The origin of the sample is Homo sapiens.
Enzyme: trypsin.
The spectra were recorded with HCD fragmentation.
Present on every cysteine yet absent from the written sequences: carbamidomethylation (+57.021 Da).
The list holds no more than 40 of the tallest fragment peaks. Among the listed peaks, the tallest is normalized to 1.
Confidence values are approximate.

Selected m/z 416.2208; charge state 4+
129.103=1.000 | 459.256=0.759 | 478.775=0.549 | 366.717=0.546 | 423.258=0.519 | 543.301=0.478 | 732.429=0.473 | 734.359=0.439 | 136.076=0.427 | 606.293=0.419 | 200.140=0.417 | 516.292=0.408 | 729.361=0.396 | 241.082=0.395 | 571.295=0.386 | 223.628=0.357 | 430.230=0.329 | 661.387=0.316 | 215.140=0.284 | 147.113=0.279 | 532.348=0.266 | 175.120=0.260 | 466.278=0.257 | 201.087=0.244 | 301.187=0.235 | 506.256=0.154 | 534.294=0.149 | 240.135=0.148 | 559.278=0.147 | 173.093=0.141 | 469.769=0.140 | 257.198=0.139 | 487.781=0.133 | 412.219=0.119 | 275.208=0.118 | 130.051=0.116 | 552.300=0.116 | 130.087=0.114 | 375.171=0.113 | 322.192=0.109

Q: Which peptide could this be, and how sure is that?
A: KTAEEEELAEEKKK
Probability: 99%

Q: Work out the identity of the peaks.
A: 147.113 = y1; 275.208 = y2; 532.348 = y4; 661.387 = y5; 732.429 = y6; 366.717 = y6(2+); 423.258 = y7(2+); 487.781 = y8(2+); 552.300 = y9(2+); 301.187 = b3; 430.230 = b4; 559.278 = b5; 129.103 = y1-18; 130.087 = y1-17; 257.198 = y2-18; 322.192 = y5-18(2+); 478.775 = y8-18(2+); 543.301 = y9-18(2+); 412.219 = b4-18

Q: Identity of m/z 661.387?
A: The signal at m/z 661.387 is annotated y5: the last 5 residues (EEKKK), charge 1+.

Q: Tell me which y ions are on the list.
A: y1, y2, y4, y5, y6, y7, y8 and y9.